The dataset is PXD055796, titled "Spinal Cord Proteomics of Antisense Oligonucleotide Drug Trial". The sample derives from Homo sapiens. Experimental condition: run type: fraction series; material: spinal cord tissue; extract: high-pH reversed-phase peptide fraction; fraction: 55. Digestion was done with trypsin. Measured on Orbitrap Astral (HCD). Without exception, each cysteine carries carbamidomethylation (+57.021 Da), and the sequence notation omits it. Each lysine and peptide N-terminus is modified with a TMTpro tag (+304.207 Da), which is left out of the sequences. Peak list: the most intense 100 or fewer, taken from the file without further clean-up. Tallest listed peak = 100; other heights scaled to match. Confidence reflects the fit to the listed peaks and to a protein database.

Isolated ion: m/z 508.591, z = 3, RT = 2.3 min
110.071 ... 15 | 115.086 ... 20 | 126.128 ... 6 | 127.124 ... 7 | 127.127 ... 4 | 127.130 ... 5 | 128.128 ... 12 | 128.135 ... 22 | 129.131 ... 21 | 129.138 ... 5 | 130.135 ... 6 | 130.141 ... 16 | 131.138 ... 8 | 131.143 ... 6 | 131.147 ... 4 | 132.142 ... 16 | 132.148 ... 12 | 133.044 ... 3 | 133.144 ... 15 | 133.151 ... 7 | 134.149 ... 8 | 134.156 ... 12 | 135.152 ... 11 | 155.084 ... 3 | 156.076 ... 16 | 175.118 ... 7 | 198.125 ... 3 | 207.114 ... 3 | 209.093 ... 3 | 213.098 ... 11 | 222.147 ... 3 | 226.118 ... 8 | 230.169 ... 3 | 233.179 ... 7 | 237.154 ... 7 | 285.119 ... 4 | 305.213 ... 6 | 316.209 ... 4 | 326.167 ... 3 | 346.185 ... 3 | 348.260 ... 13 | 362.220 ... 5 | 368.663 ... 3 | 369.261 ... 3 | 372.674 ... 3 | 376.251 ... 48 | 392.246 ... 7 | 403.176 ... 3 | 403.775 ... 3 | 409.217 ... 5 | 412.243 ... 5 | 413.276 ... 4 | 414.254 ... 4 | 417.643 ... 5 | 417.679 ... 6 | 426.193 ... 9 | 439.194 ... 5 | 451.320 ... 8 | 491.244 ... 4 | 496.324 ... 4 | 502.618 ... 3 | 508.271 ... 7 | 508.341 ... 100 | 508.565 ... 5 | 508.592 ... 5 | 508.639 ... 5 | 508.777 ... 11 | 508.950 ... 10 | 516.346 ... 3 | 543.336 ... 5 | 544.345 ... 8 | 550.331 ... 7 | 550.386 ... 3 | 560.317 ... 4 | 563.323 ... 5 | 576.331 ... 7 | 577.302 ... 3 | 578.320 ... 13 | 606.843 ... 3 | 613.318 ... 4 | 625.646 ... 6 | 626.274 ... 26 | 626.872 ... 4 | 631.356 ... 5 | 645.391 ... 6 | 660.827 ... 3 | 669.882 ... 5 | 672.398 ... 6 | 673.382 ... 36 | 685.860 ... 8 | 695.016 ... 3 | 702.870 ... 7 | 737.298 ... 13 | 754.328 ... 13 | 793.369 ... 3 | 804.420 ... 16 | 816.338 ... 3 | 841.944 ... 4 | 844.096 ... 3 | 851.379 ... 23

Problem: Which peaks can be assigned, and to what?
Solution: reporter 126.128, reporter 127.124, reporter 127.127, reporter 127.130, reporter 128.128, reporter 128.135, reporter 129.131, reporter 129.138, reporter 130.135, reporter 130.141, reporter 131.138, reporter 131.143, reporter 131.147, reporter 132.142, reporter 132.148, imm C(cam) 133.044, reporter 133.144, reporter 133.151, reporter 134.149, reporter 134.156, reporter 135.152, y1 175.118, whole tag 305.213, a1 348.260, y6-H2O++ 368.663, b1 376.251, y3 409.217, y7-NH3++ 417.679, y7++ 426.193, parent+++ 508.592, a3 516.346, b3 544.345, y5 626.274, a4 645.391, b4 673.382, y6-NH3 737.298, y6 754.328, y7 851.379

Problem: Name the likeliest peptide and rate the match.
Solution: APAEPQGCSFR, 99%

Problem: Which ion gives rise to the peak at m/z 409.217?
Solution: The ion at m/z 409.217 is y3, corresponding to the last 3 residues (SFR), charge 1+.

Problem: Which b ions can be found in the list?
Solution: b1, b3 and b4.

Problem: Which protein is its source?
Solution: Centrosomal protein of 170 kDa protein B (CEP170B, Q9Y4F5), residues 210 to 220.